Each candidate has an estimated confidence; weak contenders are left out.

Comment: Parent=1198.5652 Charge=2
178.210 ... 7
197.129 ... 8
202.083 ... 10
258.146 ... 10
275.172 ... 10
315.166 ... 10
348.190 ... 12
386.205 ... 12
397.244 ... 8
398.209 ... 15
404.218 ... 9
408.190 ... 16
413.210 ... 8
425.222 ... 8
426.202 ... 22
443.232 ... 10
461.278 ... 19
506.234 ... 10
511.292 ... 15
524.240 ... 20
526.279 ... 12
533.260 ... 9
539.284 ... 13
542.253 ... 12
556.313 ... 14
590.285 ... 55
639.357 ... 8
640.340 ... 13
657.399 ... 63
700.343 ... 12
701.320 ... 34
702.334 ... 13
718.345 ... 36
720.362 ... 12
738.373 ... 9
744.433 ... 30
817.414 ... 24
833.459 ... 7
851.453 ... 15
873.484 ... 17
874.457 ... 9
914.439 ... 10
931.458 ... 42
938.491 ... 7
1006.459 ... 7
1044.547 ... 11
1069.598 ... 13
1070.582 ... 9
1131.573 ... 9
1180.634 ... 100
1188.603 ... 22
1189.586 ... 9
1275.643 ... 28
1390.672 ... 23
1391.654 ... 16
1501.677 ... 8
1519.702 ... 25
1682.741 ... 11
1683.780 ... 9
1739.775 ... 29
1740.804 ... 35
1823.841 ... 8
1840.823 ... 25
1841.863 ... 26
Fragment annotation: 275.172 = y2; 404.218 = y3; 533.260 = y4; 590.285 = y5; 718.345 = y6; 1044.547 = y9; 1131.573 = y10; 1188.603 = y11; 1275.643 = y12; 1390.672 = y13; 1519.702 = y14; 1682.741 = y15; 1739.775 = y16; 1840.823 = y17; 443.232 = b5; 556.313 = b6; 258.146 = y2-NH3; 386.205 = y3-H2O; 700.343 = y6-H2O; 701.320 = y6-NH3; 1501.677 = y14-H2O; 1823.841 = y17-NH3; 425.222 = b5-H2O; 426.202 = b5-NH3; 539.284 = b6-NH3; 639.357 = b7-H2O; 640.340 = b7-NH3; 1189.586 = p-H2O^2+
Call: AGISNLTGYEDSGSVNIQGEEQK (confidence 0.99)
Modified residues: none | Chemical formula: C99H158N28O41 | Calculated mass: 2395.1139 Da | Precursor error: +0.8 ppm | Share of listed intensity explained: 42% | From protein: Uncharacterized protein (I4F81_003392, A0ACC3BS32) | Position in protein: 87-109 | Measured neutral mass: 2395.116 Da | Residues whose order the peaks leave open: A1-N5, V15-I17, Q22-K23

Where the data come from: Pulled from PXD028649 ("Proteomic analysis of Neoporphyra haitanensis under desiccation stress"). Species: Pyropia haitanensis. Sample details: material: thalli; treatment: desiccation to 5% relative water content. Proteins were proteolysed with trypsin. How were the spectra acquired? On Orbitrap Fusion Lumos, using HCD.